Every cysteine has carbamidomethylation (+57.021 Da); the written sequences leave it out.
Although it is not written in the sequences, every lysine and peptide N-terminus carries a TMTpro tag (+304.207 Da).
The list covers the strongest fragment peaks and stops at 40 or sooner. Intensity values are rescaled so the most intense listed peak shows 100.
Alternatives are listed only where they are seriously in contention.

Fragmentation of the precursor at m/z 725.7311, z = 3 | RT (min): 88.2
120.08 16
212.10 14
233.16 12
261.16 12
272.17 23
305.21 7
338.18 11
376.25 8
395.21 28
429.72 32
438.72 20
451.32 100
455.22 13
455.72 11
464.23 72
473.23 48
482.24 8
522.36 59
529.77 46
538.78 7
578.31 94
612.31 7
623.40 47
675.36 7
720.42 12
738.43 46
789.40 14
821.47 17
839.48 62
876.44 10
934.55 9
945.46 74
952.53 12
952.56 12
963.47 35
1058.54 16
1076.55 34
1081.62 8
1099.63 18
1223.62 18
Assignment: ASDPNSSIFLTDTAK, 99%
PTMs: only the fixed ones
Formula: C83[13C]14H157N19[15N]4O32
Calculated monoisotopic mass: 2174.1716 Da
Error: -0.1 ppm
Intensity explained: 69%
Bond coverage: 13 of 14
Termini: one end was not made by the enzyme
Residues whose order the peaks leave open: S2-D3
Peak labels:
120.08 16 F immonium
212.10 14 internal PN
233.16 12 internal IF-CO
261.16 12 internal IF
272.17 23 unknown
305.21 7 intact tag
338.18 11 unknown
376.25 8 b(1)
395.21 28 unknown
429.72 32 unknown
438.72 20 unknown
451.32 100 y(1)
455.22 13 unknown
455.72 11 unknown
464.23 72 unknown
473.23 48 unknown
482.24 8 unknown
522.36 59 y(2)
529.77 46 unknown
538.78 7 unknown
578.31 94 b(3)
612.31 7 unknown
623.40 47 y(3)
675.36 7 b(4)
720.42 12 y(4)-H2O
738.43 46 y(4)
789.40 14 b(5)
821.47 17 y(5)-H2O
839.48 62 y(5)
876.44 10 b(6)
934.55 9 y(6)-H2O
945.46 74 b(7)-H2O
952.53 12 unknown
952.56 12 y(6)
963.47 35 b(7)
1058.54 16 b(8)-H2O
1076.55 34 b(8)
1081.62 8 y(7)-H2O
1099.63 18 y(7)
1223.62 18 b(9)

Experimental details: Sample origin: Homo sapiens. The sample: strain: GSC456; material: glioblastoma stem cells; health: glioblastoma; fraction: 04. The digest was prepared with trypsin. Mass spectrometer: Orbitrap Fusion Lumos. Fragmentation method: HCD.